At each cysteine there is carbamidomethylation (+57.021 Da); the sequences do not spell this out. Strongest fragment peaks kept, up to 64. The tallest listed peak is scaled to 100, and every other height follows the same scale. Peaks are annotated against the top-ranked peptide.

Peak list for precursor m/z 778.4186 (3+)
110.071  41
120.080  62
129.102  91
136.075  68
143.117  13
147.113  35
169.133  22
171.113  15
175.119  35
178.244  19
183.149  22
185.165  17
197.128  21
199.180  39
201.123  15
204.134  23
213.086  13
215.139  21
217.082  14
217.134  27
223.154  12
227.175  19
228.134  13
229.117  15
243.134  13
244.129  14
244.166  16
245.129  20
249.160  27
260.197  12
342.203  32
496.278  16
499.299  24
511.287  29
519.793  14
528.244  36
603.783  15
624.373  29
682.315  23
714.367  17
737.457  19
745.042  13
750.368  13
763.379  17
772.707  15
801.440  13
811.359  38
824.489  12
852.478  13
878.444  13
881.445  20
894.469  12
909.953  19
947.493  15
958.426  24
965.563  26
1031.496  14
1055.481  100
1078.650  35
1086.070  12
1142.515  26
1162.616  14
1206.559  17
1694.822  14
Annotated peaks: y10 1055.481 | y1-18 129.102 | immonium Y 136.075 | immonium F 120.080 | a2 199.180 | y8 811.359 | y10^2 528.244 | y1 147.113 | b10 1078.650 | b3 342.203 | y11 1142.515 | b9 965.563 | y9 958.426 | y2 204.134 | y7 682.315 | b2 227.175 | PDGLL internal 496.278 | b8 852.478 | a8 824.489
Sequence: IIDIKPDGLLLSPFENSGGYGK (confidence 0.99)
Mods: none | Error: +1.1 ppm | Matched intensity: 47% | Backbone bonds with an ion: 12 of 21 | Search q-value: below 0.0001 | Neutral mass: 2332.234 Da | Residues whose order the peaks leave open: I4-G8, N16-Y20

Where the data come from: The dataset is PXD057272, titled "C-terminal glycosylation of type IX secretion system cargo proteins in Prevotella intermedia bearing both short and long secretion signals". The sample comes from Prevotella intermedia ATCC 25611 = DSM 20706. Recorded for this sample: strain: ATCC 25611; medium: brain-heart infusion and tryptic soy broth with hemin, vitamin K and cysteine; time: 24 h growth. Proteins were digested with trypsin. Acquired on Orbitrap Fusion Lumos.